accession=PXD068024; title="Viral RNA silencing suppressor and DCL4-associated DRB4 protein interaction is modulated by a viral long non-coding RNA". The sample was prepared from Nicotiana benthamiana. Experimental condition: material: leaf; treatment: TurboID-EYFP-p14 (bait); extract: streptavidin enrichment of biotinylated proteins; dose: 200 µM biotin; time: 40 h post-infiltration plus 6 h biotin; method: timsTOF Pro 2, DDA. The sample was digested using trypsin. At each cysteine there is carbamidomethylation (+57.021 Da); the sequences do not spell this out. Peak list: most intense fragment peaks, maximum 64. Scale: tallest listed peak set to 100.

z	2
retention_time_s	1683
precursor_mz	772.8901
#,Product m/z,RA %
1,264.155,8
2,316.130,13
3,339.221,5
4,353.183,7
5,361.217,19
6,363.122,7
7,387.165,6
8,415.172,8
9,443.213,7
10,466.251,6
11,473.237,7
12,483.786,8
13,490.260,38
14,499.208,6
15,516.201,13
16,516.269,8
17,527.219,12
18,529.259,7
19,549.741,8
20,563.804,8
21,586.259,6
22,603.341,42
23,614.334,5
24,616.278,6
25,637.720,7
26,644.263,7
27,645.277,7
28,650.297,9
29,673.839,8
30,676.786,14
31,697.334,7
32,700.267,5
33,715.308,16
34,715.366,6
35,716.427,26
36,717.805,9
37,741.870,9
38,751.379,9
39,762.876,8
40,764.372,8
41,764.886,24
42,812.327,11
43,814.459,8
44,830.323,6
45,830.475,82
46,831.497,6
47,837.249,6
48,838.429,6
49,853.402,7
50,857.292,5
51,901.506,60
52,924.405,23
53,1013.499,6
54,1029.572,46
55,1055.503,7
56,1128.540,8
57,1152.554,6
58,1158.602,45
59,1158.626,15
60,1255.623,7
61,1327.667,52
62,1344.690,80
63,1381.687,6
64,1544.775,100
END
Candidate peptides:
1. EAWEQANIIEVSR, 99%
Formula: C67H105N19O23
Error: +1.7 ppm
Matched intensity: 58%
Cleavages seen: 9 of 12
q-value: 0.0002
Precursor neutral mass: 1543.766 Da
Identified fragments:
361.217,y(3)
490.260,y(4)
603.341,y(5)
716.427,y(6)
830.475,y(7)
901.506,y(8)
1029.572,y(9)
1158.602,y(10)
1344.690,y(11)
387.165,b(3)
516.201,b(4)
644.263,b(5)
715.308,b(6)
1055.503,b(9)
473.237,y(4)-NH3
1327.667,y(11)-NH3
812.327,b(7)-NH3
924.405,b(8)-H2O
764.372,parent-NH3²⁺
316.130,internal-WE